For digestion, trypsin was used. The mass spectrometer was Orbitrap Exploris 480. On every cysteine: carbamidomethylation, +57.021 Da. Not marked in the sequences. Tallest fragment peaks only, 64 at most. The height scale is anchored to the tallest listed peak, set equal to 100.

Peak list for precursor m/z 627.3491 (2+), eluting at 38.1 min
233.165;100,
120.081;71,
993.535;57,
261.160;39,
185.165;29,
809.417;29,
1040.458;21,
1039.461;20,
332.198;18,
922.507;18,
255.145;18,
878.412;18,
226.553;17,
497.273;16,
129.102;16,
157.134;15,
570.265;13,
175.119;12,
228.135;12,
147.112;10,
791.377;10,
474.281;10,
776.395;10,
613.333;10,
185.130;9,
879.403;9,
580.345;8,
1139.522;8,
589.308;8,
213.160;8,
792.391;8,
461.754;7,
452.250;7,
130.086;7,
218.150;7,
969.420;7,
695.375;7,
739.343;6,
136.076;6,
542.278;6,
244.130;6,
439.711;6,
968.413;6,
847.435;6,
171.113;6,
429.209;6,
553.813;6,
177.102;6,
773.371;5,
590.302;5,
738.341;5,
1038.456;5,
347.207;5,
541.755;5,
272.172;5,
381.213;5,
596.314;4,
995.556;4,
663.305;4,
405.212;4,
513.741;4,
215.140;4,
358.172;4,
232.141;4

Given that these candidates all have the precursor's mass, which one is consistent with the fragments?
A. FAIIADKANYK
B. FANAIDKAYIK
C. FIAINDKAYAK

(C)
Looking at matched b and y ions, we get 7 for A, 2 for B and 15 for C.

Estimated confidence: high
Fragment annotation: y1 147.112, y2 218.150, y3 381.213, y4 452.250, y5 580.345, y6 695.375, y7 809.417, y7++ 405.212, y8 922.507, y8++ 461.754, y9 993.535, y9++ 497.273, y10++ 553.813, b2 261.160, b3 332.198, y1-H2O 129.102, y1-NH3 130.086, y7-NH3 792.391, a2 233.165, int IA-CO 157.134, int IA 185.130, int IN 228.135, int DK 244.130, int NDK 358.172, int NDKA 429.209, immonium F 120.081, immonium Y 136.076